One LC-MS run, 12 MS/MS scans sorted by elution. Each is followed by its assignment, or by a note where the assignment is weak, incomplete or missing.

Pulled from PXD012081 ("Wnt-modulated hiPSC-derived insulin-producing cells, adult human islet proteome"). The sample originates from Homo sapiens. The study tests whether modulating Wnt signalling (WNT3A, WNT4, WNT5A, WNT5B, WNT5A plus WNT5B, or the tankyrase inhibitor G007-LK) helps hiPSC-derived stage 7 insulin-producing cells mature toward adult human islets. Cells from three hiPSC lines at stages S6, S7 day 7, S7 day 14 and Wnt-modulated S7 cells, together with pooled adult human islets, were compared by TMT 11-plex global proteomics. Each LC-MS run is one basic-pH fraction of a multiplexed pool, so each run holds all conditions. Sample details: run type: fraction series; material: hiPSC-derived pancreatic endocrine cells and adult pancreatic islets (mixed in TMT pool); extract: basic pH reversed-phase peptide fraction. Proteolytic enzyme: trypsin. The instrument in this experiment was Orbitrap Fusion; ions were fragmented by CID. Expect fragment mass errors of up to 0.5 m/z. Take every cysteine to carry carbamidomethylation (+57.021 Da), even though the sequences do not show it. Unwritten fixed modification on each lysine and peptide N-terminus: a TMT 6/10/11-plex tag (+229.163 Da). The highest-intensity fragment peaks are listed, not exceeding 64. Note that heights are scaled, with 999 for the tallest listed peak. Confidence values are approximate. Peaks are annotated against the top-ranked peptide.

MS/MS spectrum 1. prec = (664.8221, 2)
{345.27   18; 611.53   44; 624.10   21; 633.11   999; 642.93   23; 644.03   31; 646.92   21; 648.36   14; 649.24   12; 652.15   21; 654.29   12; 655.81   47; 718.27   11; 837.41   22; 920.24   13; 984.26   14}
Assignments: y5 = 611.53; y7 = 837.41; b1 = 345.27; b4 = 718.27; precursor-H2O²⁺ = 655.81
Top candidate: DM[Oxidation]PETSFTR
Match confidence: 90%
Error: +1.2 ppm

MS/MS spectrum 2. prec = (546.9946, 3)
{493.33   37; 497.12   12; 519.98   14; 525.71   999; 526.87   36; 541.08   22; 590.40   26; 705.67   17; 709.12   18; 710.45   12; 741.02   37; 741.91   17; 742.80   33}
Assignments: y3 = 590.40; b5²⁺ = 525.71; precursor-H2O³⁺ = 541.08
Top candidate: AKM[Oxidation]EDTLK
Match confidence: 70%
Runners-up: another sequence or form (30%)

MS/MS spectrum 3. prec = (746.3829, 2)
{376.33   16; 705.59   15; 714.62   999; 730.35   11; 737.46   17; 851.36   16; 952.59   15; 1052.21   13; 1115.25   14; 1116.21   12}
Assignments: -
Top candidate: M[Oxidation]YTSCVEK
Match confidence: 90%
Error: -0.2 ppm

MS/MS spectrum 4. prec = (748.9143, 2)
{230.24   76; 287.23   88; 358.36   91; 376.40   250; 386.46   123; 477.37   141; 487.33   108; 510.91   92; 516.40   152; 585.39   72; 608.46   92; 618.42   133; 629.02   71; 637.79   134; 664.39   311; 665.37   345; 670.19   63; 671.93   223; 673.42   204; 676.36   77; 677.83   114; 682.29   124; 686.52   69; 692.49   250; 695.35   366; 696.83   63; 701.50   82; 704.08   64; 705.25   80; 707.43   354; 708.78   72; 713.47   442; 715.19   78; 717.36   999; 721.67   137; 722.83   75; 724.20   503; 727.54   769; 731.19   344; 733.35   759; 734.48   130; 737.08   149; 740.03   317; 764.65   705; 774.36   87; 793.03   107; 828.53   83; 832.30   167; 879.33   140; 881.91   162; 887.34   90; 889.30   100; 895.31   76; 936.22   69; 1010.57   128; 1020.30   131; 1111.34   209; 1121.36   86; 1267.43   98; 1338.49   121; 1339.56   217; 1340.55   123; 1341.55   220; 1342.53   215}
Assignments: y1 = 376.40; y2 = 477.37; y3 = 608.46; y4 = 665.37; y5 = 764.65; y6 = 879.33; y7 = 1010.57; y8 = 1111.34; b1 = 287.23; b2 = 386.46; b3 = 487.33; b4 = 618.42; b5 = 733.35; b6 = 832.30; b7 = 889.30; b8 = 1020.30; b9 = 1121.36; b5-H2O = 715.19; a5 = 705.25; a2 or y1-H2O = 358.36; precursor-H2O²⁺ = 740.03; b5 iso1 = 734.48
Top candidate: GVTMDVGMTK
Match confidence: 99%
Error: -0.2 ppm

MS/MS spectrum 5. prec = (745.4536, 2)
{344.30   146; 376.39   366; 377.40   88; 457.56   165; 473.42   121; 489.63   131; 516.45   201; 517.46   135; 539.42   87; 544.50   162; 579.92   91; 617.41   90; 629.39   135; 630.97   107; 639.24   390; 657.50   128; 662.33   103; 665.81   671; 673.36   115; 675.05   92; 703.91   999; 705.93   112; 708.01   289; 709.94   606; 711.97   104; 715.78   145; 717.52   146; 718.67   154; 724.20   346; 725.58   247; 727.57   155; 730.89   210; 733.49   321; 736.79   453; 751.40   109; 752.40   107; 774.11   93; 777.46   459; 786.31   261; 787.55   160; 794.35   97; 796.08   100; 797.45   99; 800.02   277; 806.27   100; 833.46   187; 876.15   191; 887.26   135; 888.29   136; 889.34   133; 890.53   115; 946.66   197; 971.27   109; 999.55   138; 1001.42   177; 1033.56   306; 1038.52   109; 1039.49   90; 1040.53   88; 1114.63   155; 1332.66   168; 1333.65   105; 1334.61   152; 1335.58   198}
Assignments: y1 = 376.39; y2 = 489.63; y3 = 617.41; y5 = 833.46; y6 = 946.66; y7 = 1033.56; b1 = 344.30; b2 = 457.56; b3 = 544.50; b4 = 657.50; b5 = 786.31; b7 = 1001.42; b8 = 1114.63; a3 = 516.45; precursor-H2O²⁺ = 736.79; y1 iso1 = 377.40
Top candidate: NLSLESQIK
Match confidence: 99%
Error: +0.6 ppm

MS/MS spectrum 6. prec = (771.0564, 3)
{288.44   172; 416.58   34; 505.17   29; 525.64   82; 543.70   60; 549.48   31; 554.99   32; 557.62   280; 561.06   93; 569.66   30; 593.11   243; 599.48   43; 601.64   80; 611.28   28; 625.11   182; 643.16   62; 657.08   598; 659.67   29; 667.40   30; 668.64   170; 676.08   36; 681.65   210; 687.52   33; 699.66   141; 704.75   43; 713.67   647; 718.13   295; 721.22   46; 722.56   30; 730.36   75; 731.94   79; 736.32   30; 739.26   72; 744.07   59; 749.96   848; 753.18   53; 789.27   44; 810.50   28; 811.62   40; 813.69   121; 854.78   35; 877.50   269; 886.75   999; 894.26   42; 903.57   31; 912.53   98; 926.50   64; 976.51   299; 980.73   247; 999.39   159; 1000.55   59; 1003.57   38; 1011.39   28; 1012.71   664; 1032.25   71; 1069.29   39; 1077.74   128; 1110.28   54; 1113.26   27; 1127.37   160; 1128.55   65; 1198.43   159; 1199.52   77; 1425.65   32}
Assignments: y2 = 288.44; y7 = 789.27; y8 = 886.75; y9 = 999.39; y12²⁺ = 668.64; y13²⁺ = 718.13; y18²⁺ = 903.57; b7 = 877.50; b8 = 976.51; b9²⁺ = 557.62; b10²⁺ = 593.11; b11²⁺ = 657.08; b12 = 1425.65; b12²⁺ = 713.67; b16²⁺ = 926.50; b18²⁺ = 1012.71; b19²⁺ = 1069.29; b6-H2O = 730.36; y9 iso1 = 1000.55
Top candidate: M[Oxidation]EGGGAEVHAQLPSLEGDLR
Match confidence: 99%
Error: -0.1 ppm

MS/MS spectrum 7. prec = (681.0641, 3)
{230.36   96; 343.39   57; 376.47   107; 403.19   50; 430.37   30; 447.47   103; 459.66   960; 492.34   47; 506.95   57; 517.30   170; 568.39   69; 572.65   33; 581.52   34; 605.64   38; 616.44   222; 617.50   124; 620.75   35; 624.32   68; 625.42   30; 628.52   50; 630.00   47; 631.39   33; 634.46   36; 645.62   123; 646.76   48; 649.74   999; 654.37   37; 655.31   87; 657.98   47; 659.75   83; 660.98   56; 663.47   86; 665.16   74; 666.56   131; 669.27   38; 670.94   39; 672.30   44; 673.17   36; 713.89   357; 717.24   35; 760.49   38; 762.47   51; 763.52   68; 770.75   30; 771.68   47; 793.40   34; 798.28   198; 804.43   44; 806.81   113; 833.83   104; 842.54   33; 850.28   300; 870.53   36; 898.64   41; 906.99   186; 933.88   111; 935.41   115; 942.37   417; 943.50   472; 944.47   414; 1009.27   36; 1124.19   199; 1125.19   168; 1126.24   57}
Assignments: y1 = 376.47; y2 = 447.47; y4²⁺ = 459.66; y5²⁺ = 517.30; y6²⁺ = 581.52; y8²⁺ = 713.89; y10²⁺ = 806.81; y11²⁺ = 850.28; b1 = 343.39; b4 = 616.44; b10²⁺ = 798.28; b11²⁺ = 833.83
Top candidate: LSADTYEDLKAK
Match confidence: 99%
Error: -0.3 ppm

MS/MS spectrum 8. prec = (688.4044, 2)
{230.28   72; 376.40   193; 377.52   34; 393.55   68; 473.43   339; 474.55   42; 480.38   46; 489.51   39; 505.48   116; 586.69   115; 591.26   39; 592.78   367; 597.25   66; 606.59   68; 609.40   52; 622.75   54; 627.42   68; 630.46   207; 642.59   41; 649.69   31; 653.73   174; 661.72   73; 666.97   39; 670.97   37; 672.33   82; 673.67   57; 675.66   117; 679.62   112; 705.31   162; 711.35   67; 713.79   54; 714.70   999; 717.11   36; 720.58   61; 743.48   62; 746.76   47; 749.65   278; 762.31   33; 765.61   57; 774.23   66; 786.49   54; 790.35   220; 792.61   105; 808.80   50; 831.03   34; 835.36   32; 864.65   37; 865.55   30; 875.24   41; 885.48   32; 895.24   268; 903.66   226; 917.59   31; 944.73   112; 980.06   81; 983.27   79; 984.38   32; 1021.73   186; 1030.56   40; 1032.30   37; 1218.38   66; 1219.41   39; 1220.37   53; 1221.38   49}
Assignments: y1 = 376.40; y2 = 473.43; y3 = 586.69; y4 = 749.65; b2 = 480.38; b3 = 627.42; b4 = 790.35; b5 = 903.66; b3-H2O = 609.40; b5-H2O = 885.48; precursor-H2O²⁺ = 679.62; y1 iso1 = 377.52; y2 iso1 = 474.55
Top candidate: YSFYLPK
Match confidence: 99%
Error: -0.8 ppm

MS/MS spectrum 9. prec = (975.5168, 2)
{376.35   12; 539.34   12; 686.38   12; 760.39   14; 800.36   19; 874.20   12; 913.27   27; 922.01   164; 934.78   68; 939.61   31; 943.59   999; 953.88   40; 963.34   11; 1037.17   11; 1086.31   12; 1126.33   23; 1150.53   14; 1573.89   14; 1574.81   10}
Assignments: y1 = 376.35; y2 = 539.34; y3 = 686.38; y4 = 800.36; y5 = 913.27; y7 = 1126.33; b8 = 1150.53
Top candidate: M[Oxidation]SCTVNVLNFYK
Match confidence: 90%
Error: +1.7 ppm

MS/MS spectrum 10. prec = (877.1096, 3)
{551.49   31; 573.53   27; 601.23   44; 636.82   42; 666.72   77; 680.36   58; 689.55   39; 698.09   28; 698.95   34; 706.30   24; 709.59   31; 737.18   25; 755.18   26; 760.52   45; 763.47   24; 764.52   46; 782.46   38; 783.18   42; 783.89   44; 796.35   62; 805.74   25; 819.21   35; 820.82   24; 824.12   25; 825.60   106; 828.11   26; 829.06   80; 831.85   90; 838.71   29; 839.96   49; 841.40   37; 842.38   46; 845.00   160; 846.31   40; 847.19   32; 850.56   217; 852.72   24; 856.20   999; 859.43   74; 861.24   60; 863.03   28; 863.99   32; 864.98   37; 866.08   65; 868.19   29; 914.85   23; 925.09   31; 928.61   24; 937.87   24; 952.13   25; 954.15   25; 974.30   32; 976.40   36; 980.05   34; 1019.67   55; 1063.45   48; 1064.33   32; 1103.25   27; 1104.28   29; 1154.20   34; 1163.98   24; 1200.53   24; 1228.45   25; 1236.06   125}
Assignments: -
Top candidate: KAEQM[Oxidation]FGEMEVWNAISER
Match confidence: 60%
Runners-up: KAEQMFGEM[Oxidation]EVWNAISER (30%)
These differ only in where the modification sits.

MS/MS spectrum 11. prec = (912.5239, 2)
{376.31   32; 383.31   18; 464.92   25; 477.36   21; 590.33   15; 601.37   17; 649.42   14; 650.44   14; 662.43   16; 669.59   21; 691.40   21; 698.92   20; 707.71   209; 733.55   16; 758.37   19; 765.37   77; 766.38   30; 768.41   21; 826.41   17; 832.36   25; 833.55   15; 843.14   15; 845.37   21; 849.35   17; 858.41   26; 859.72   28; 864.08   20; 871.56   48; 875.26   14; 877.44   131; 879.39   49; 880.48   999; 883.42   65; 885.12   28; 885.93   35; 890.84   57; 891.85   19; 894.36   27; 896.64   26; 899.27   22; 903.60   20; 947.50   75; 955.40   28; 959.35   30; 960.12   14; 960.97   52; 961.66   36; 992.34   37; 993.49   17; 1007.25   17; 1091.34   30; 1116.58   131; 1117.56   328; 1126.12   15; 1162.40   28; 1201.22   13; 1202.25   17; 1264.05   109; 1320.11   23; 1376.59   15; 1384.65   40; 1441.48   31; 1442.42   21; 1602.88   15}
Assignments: y1 = 376.31; y2 = 477.36; y3 = 590.33; y4 = 691.40; y5 = 877.44; y6 = 992.34; y9 = 1264.05; b6 = 832.36; b7 = 947.50; b8-NH3 = 1116.58; precursor-H2O²⁺ = 903.60; b6 iso1 = 833.55; y6 iso1 = 993.49
Top candidate: AM[Oxidation]LTAVDWTLTK
Match confidence: 90%
Error: +3.5 ppm

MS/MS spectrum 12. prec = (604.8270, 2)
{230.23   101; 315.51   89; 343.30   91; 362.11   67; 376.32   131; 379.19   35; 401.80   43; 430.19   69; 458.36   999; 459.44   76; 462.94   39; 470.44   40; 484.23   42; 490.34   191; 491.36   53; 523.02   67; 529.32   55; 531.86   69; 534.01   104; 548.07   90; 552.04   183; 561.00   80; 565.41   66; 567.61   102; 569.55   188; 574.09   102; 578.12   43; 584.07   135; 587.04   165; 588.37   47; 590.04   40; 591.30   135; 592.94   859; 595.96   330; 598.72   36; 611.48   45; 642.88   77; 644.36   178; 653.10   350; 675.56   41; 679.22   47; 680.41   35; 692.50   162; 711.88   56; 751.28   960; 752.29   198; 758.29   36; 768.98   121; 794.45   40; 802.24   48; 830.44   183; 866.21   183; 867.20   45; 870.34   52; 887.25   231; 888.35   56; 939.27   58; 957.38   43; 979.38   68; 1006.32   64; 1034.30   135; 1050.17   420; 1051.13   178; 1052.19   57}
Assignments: y3 = 379.19; y4 = 565.41; y5 = 751.28; y5²⁺ = 376.32; y6 = 866.21; b1 = 343.30; b2 = 458.36; b3 = 644.36; b4 = 830.44; b5 = 887.25; b6 = 1034.30; y3-NH3 = 362.11; a2 = 430.19; precursor-H2O²⁺ = 595.96; b2 iso1 = 459.44; y5 iso1 = 752.29; y6 iso1 = 867.20; b5 iso1 = 888.35
Top candidate: IDWWGFR
Match confidence: 98%
Error: +4.4 ppm